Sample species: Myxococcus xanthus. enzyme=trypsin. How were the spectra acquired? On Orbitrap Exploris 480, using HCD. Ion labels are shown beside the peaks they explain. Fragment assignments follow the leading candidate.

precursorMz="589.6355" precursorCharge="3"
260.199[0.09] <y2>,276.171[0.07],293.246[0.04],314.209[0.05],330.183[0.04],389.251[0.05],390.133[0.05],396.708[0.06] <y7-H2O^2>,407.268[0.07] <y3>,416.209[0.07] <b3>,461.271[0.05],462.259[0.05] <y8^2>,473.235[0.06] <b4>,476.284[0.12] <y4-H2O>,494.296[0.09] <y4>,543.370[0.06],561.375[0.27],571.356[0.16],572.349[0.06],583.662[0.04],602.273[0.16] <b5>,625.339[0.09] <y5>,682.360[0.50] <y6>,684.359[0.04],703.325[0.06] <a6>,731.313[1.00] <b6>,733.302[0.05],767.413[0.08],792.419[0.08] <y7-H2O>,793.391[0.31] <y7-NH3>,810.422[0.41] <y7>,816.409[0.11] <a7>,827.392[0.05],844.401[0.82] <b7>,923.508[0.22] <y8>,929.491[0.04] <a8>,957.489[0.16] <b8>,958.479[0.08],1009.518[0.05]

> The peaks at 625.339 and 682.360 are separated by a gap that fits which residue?
For a gap of 57.021, the match is glycine (G), with residue mass 57.021.

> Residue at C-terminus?
Lysine, i.e. K.

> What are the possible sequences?
RVC(+57.02)GEEILQGMSFLK
Est. probability: 99%

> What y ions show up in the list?
y2, y3, y4, y5, y6, y7 and y8.

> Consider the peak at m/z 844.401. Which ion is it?
The ion observed at m/z 844.401 is b7. It represents the first 7 residues (RVCGEEI), charge 1+.